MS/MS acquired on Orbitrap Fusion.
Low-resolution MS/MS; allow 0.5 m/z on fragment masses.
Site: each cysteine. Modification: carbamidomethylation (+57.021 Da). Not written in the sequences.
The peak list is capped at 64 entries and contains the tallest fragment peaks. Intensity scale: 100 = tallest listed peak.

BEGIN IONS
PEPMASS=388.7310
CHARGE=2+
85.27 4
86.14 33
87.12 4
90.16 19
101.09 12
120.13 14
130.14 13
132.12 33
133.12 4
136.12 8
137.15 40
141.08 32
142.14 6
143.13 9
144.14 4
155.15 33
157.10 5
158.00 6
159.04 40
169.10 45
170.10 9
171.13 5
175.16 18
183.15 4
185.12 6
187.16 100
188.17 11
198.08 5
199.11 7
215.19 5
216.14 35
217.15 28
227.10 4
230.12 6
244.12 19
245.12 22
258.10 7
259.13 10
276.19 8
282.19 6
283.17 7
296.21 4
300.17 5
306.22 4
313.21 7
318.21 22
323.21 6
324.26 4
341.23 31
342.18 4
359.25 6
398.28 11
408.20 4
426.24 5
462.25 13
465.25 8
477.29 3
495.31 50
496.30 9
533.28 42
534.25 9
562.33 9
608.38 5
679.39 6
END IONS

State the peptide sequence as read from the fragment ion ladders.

The neutral mass is 775.447 Da for the 2+ precursor at m/z 388.7310.

For the y series, read from the C-terminus and start from water plus a proton (19.018):
y ion 155.15: +136.13 = a gap (residues unknown)
y ion 341.23: +186.08 = W
y ion 398.28: +57.05 = G
y ion 495.31: +97.03 = P
y ion 608.38: +113.07 = L/I
y ion 679.39: +71.01 = A
Going from the last y ion to the whole peptide (MH+): 97.06 = P

The b series goes from the N-terminus, and its starting value is a proton (1.007):
b2 169.10: +168.09 = a gap that could be A + P
b3 282.19: +113.09 = L/I

These steps get as far as PALPGW<gap 136.13>, leaving the gaps open. Any L could be I.

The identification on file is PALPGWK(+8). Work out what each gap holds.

136.13 = K(+8) (calculated 136.109)
Total: 775.447 Da calculated, 775.447 Da from the precursor.

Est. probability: 99%
Explained peaks: 86.14 (L/I immonium), 137.15 (y1-H2O), 141.08 (a2), 155.15 (y1), 159.04 (W immonium), 169.10 (b2), 282.19 (b3), 323.21 (y2-H2O), 341.23 (y2), 398.28 (y3), 477.29 (y4-H2O), 495.31 (y4), 496.30 (y4 13C), 608.38 (y5), 679.39 (y6)